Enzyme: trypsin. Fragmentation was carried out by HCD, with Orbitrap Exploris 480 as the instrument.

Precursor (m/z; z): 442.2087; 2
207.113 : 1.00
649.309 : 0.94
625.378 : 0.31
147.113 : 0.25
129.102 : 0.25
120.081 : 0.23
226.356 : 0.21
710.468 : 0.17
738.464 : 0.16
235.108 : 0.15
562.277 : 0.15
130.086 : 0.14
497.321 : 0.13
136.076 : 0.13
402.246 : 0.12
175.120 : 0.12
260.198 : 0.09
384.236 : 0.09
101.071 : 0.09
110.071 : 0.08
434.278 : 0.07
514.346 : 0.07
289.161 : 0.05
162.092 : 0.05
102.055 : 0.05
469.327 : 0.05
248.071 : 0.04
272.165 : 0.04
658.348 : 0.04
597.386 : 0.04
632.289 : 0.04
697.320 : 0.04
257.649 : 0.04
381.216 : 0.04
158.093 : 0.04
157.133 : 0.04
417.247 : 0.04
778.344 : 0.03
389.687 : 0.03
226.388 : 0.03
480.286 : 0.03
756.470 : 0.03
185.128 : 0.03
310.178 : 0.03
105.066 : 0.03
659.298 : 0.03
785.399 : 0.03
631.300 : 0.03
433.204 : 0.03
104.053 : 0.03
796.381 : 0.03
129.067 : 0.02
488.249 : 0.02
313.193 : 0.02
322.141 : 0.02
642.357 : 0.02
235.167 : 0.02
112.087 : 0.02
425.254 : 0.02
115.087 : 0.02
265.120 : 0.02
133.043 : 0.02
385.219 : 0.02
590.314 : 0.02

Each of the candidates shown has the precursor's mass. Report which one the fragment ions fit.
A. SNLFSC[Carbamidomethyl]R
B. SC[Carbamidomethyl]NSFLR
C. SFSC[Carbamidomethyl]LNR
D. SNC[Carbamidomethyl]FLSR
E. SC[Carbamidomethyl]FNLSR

Choice C (SFSC[Carbamidomethyl]LNR). The number of matched b and y ions is 2 for A, 3 for B, 8 for C, 2 for D and 3 for E.

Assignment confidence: high
Peak assignments: 112.087 [Imm-R-NH3], 120.081 [Imm-F], 133.043 [Imm-C(cam)], 158.093 [y1-NH3+], 175.120 [y1+], 207.113 [a2+], 235.108 [b2+], 248.071 [int SC[Carbamidomethyl]], 289.161 [y2+], 322.141 [b3+], 384.236 [y3-H2O+], 385.219 [y3-NH3+], 389.687 [y6-H2O++], 402.246 [y3+], 433.204 [prec-H2O++], 562.277 [y4+], 631.300 [y5-H2O+], 632.289 [y5-NH3+], 649.309 [y5+], 796.381 [y6+]